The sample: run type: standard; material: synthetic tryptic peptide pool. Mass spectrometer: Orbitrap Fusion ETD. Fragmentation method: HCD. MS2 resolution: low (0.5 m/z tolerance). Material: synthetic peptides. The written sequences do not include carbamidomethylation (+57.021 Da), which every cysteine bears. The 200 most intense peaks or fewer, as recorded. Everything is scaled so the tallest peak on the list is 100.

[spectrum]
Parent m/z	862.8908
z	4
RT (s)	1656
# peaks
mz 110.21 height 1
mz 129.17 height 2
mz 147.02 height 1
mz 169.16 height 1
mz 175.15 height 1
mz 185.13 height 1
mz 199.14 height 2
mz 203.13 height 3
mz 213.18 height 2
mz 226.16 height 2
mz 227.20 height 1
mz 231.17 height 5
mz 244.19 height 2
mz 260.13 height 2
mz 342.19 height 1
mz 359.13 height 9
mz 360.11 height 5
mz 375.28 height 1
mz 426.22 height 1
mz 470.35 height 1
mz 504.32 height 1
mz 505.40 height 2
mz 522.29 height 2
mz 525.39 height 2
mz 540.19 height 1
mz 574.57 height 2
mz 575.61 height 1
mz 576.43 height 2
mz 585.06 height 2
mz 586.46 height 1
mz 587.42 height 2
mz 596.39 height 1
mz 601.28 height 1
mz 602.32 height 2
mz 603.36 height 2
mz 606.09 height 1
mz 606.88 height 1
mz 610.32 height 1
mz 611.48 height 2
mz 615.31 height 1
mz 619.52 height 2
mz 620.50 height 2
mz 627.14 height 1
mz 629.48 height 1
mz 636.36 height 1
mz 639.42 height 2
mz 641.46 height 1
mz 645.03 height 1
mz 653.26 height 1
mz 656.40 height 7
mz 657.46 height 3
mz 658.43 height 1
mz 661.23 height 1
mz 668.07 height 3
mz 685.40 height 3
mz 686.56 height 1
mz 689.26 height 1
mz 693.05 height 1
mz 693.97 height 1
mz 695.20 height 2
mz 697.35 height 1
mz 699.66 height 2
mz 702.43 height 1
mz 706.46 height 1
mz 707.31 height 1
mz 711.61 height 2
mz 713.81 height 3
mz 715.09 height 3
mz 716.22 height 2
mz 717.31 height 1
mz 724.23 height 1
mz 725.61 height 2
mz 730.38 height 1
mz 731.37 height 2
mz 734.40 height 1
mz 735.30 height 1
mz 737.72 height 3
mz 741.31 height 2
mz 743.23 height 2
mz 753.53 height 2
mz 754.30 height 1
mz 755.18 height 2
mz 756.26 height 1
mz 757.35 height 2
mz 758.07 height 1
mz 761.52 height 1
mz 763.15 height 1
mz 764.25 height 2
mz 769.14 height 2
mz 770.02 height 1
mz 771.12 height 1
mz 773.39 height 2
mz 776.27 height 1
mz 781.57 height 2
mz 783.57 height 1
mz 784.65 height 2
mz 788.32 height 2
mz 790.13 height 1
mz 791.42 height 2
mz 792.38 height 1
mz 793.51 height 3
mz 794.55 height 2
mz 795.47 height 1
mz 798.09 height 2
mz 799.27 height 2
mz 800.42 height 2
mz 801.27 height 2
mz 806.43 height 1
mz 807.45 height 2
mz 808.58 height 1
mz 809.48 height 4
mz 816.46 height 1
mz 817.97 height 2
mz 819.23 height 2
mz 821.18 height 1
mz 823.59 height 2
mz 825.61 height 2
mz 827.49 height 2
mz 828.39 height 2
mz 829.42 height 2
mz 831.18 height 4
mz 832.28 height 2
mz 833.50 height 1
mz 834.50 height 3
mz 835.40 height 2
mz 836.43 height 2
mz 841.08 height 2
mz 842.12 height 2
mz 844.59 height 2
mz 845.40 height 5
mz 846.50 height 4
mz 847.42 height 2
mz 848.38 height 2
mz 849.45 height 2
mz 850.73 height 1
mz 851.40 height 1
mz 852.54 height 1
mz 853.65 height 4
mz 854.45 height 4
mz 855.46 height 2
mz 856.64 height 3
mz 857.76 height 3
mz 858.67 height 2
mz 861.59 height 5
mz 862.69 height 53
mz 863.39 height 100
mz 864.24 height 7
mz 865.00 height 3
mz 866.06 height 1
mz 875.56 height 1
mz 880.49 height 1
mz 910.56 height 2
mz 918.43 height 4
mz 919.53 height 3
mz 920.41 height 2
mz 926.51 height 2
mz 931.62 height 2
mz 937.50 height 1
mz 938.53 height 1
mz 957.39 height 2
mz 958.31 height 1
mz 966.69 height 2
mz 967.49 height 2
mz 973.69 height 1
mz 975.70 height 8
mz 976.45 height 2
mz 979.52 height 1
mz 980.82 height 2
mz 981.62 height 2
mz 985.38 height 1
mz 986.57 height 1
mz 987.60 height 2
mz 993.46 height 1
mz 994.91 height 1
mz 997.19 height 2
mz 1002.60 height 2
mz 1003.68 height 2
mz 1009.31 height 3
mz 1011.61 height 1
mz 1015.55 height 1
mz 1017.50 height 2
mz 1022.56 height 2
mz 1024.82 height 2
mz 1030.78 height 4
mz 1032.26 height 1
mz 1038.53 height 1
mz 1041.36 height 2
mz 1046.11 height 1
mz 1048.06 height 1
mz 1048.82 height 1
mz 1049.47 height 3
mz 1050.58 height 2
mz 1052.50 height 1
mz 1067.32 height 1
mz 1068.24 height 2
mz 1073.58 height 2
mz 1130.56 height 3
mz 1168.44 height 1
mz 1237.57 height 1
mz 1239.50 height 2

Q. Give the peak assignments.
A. y1 +K = 147.02; y3 +EV = 375.28; y6 +PPS = 656.40; y7 +H = 793.51; y9 +FA = 1011.61; y17 2+ = 918.43; y18 2+ +N = 975.70; y20 3+ +IM[Oxidation] = 737.72; y29 3+ = 1030.78; b2 +TE = 231.17; b12 = 1239.50; a2 = 203.13; H immonium = 110.21; y7 iso1 = 794.55

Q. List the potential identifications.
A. TEEPTVHSSEAAIM[Oxidation]NNSQGDGEHFAHPPSEVK (confidence 99%)